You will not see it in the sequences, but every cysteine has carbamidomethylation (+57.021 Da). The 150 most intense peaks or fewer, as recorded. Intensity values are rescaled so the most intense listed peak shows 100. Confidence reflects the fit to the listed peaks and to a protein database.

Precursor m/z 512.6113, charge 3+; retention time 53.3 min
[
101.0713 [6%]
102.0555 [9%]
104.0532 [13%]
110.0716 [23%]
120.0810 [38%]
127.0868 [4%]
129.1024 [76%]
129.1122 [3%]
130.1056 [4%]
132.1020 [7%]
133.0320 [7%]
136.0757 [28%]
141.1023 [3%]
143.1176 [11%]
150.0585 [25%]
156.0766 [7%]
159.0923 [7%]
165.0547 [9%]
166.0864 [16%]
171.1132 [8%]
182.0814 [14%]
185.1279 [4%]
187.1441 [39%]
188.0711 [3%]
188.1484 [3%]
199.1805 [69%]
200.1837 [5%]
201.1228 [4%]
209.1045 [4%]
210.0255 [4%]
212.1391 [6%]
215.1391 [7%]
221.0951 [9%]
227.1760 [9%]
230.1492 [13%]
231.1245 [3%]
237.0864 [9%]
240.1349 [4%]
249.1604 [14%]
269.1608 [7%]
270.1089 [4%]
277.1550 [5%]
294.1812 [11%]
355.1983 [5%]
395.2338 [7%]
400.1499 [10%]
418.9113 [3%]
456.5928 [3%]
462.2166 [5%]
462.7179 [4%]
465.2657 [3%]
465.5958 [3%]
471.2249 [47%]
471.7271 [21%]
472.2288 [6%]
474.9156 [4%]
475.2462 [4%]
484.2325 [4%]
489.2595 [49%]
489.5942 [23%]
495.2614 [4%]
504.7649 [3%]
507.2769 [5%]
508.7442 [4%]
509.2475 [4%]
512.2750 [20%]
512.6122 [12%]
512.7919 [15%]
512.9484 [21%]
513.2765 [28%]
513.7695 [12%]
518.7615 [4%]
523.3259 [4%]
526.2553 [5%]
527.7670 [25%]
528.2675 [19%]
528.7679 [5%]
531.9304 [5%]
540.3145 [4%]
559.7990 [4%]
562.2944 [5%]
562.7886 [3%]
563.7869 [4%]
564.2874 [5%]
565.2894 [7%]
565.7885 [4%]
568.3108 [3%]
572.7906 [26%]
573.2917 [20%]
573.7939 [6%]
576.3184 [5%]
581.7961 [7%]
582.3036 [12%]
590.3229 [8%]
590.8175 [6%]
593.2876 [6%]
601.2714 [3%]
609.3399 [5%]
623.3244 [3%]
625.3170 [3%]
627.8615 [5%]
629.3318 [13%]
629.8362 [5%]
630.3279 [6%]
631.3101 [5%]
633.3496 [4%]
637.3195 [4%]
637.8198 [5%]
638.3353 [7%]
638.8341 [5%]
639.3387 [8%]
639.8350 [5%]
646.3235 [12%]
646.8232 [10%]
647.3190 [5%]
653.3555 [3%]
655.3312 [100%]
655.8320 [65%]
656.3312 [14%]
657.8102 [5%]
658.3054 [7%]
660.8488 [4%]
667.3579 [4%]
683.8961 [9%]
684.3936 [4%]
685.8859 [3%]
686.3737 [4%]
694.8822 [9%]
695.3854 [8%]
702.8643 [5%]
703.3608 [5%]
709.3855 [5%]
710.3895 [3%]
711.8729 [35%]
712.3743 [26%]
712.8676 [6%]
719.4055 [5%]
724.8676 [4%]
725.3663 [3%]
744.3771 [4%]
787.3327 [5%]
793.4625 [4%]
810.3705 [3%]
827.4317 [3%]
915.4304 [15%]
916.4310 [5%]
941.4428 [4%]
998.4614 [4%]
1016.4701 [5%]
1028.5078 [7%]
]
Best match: LIWREEGEKTKF
Estimated confidence: high, 99%
Matched intensity: 33%; Backbone bonds with an ion: 8 of 11; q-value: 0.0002; Residues the ladder does not order: R4-E6, G7-E8
Peaks accounted for: 166.09 = y1, 294.18 = y2, 395.23 = y3, 523.33 = y4, 709.39 = y6, 355.20 = y6 2+, 562.29 = y9 2+, 655.33 = y10 2+, 711.87 = y11 2+, 474.92 = y11 3+, 227.18 = b2, 277.16 = y2-NH3, 646.32 = y10-H2O 2+, 702.86 = y11-H2O 2+, 703.36 = y11-NH3 2+, 562.79 = b9-NH3 2+, 199.18 = a2, 512.61 = p 3+, 472.23 = int. WRE, 601.27 = int. WREE, 102.06 = Imm-E, 120.08 = Imm-F, 129.11 = Imm-R, 159.09 = Imm-W, 200.18 = a2 M+1, 475.25 = y11 3+ M+1, 512.95 = p 3+ M+1, 646.82 = y10-H2O 2+ M+1, 647.32 = y10-H2O 2+ M+2, 655.83 = y10 2+ M+1, 656.33 = y10 2+ M+2, 710.39 = y6 M+1, 712.37 = y11 2+ M+1

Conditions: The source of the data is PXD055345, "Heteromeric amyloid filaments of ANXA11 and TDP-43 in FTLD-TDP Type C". The sample was obtained from Homo sapiens. Sample conditions: material: prefrontal cortex, sarkosyl-insoluble filament extract; clinical group: FTLD-TDP type C; extract: sarkosyl-insoluble, chymotrypsin digest; fraction: 4. Digestion protease: chymotrypsin. Recorded with HCD fragmentation (instrument: Q Exactive Plus).